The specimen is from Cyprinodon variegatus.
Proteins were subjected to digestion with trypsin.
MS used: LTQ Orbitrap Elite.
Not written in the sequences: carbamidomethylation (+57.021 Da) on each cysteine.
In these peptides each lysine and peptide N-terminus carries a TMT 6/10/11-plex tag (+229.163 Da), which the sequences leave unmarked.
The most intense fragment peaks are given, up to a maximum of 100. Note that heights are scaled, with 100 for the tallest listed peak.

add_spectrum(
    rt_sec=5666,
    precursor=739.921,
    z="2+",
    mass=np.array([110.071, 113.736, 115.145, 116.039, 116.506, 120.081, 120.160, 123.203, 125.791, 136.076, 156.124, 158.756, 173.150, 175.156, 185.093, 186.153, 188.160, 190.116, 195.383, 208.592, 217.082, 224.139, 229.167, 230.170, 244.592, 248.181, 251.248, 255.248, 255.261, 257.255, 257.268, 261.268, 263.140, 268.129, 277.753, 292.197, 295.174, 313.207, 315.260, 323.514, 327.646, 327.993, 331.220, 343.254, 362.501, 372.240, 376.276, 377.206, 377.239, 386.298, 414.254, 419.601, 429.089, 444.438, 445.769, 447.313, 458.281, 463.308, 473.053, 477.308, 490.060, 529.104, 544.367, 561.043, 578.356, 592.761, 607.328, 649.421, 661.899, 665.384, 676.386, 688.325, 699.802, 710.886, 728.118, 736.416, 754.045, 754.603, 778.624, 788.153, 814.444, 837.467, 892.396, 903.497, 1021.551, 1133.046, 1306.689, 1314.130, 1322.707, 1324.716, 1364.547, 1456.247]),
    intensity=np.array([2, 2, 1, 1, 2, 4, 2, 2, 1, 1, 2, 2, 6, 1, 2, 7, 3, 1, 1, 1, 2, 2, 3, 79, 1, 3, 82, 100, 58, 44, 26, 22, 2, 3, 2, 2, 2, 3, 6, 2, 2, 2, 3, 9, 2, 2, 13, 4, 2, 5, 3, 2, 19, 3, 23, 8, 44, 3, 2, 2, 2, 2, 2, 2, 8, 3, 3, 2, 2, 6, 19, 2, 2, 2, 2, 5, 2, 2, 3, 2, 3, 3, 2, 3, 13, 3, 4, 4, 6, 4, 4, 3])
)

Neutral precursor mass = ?
Multiplying (m/z − 1.00728) by 2 gives a neutral mass of 1477.827 Da.

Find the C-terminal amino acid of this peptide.
K, lysine.

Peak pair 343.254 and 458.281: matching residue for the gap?
A residue mass of 115.027, that of aspartate (D), matches the observed gap of 115.027.

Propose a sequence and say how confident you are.
- LDPSTASMAK, high

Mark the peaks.
- 230.17: cleaved tag
- 458.28: b2
- 1021.55: y8
- 376.28: y1
- 343.25: b1
- 578.36: y3
- 447.31: y2
- 315.26: a1
- 665.38: y4
- 736.42: y5
- 814.44: b6
- 837.47: y6

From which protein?
Acyl-CoA dehydrogenase long chain (A0A3Q2E541), residues 373 to 382 (other genes whose proteins hold it: 1).

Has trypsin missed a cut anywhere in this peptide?
No missed cleavages.

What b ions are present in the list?
b1, b2 and b6.